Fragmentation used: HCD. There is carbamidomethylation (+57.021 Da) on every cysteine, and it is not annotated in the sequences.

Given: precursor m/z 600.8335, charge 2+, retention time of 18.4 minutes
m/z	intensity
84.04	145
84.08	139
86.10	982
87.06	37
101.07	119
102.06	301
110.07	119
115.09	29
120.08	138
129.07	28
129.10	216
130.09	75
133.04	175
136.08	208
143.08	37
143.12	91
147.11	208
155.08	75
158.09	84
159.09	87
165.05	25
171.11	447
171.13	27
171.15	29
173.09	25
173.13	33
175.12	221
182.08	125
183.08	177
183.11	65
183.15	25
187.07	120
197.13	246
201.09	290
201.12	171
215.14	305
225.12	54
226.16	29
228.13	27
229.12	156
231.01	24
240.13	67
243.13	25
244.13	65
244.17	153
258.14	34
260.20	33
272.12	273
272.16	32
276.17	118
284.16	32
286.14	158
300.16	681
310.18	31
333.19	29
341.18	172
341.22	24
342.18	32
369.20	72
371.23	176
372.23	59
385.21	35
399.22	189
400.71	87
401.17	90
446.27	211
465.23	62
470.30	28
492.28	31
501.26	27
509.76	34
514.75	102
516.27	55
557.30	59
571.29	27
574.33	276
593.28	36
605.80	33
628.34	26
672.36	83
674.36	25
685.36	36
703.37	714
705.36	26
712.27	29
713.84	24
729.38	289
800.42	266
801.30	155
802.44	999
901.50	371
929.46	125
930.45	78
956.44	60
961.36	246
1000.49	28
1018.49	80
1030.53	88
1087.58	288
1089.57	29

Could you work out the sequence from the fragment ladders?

The precursor sits at m/z 600.8335 with charge 2+, so the neutral mass is 1199.652 Da.

y fragments, read from the C-terminus, starting with one water and one proton (19.018):
y1 175.12: +156.10 = R
y2 276.17: +101.05 = T
y4 446.27: +170.10 = a gap that may be A + V, or G + L/I (this step gives no order)
y5 574.33: +128.06 = Q
y6 703.37: +129.04 = E
y7 802.44: +99.07 = V
y8 901.50: +99.06 = V
y ion 1087.58: +186.08 = a gap that may be W, or A + D, or E + G (this step gives no order)
Remainder from the last y ion to MH+: 113.08 = L/I

b ladder, starting at 1.007 for a proton, read from the N-terminus:
b2 171.11: +170.10 = a gap that may be A + V, or G + L/I (this step gives no order)
b3 300.16: +129.05 = E
b4 399.22: +99.06 = V

Given the precursor mass, the b ion at 171.11 and the y ion at 1087.58 break bonds that are 57.02 apart: G

Partial sequence: LGEVVEQ<gap 170.10>TR. L = Leu or Ile.

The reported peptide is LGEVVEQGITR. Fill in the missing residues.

170.10 = GI (calculated 170.106)
Whole peptide: calculated 1199.651 Da, measured 1199.652.

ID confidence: secure, 99%
Ion assignments:
84.04: imm. E-H2O
86.10: imm. L/I
101.07: imm. Q
102.06: imm. E
143.12: a2+
158.09: y1-NH3+
171.11: b2+
175.12: y1+
187.07: internal GE
197.13: internal IT-H2O
201.12: internal EV-CO
215.14: internal IT
229.12: internal EV
272.16: a3+
276.17: y2+
286.14: internal GEV
300.16: b3+
371.23: a4+
372.23: y3-NH3+
385.21: internal GEVV
399.22: b4+
446.27: y4+
557.30: y5-NH3+
574.33: y5+
685.36: y6-H2O+
703.37: y6+
802.44: y7+
901.50: y8+
1087.58: y10+